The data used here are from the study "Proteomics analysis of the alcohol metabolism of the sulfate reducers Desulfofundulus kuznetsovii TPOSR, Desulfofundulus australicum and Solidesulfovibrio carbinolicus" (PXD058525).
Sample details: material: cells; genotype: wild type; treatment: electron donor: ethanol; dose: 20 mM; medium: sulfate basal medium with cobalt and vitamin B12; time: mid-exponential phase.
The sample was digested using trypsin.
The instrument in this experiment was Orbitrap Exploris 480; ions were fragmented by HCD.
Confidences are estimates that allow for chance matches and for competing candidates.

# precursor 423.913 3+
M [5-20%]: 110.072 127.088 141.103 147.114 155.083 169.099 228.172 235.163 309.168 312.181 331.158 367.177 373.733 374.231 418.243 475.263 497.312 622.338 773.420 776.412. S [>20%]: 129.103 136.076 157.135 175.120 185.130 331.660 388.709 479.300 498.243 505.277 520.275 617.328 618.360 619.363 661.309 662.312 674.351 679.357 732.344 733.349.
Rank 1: AKTPVVGPSNTAK
How sure: probable, 90%
Chemical formula: C55H96N16O18; Precursor neutral mass: 1268.717 Da
Assignments:
m/z 129.10: y1-H2O
m/z 147.11: y1
m/z 309.17: y6++
m/z 479.30: b5-H2O
m/z 497.31: b5
m/z 520.28: y5
m/z 617.33: y6
m/z 674.35: y7
m/z 773.42: y8